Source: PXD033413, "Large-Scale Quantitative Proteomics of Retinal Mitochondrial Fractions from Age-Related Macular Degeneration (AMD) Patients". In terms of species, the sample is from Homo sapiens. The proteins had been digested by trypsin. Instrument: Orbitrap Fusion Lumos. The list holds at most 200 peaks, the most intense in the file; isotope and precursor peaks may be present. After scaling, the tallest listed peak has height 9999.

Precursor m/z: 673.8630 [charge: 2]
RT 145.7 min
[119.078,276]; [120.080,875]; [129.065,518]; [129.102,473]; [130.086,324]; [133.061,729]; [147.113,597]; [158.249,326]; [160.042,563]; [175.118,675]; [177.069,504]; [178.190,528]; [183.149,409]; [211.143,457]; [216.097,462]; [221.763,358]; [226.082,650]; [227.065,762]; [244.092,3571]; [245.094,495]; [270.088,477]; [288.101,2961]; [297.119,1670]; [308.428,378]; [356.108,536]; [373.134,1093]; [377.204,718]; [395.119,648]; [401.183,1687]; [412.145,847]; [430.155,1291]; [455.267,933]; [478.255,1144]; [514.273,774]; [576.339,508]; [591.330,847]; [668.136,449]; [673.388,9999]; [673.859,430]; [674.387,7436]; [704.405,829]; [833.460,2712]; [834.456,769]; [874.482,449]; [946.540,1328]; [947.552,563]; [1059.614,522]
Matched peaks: {"147.113": "y1", "377.204": "y3", "478.255": "y4", "591.330": "y5", "704.405": "y6", "833.460": "y7", "946.540": "y8", "1059.614": "y9", "160.042": "b1", "288.101": "b2", "401.183": "b3", "514.273": "b4", "129.102": "y1-H2O", "130.086": "y1-NH3", "270.088": "b2-H2O", "673.859": "parent++", "834.456": "y7 isotope", "947.552": "y8 isotope"}
Interpretation: (fo)-MQLLEIITTEK
How sure: 0.90
Mods: formylation on the N-terminus; Calculated monoisotopic mass: 1345.7163 Da; Error: -3.6 ppm; Explained intensity: 32%; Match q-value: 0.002; From protein: Trifunctional enzyme subunit alpha, mitochondrial (HADHA, P40939); Protein's organism: Homo sapiens; Measured neutral mass: 1345.711 Da; Residues whose order the peaks leave open: T9-E10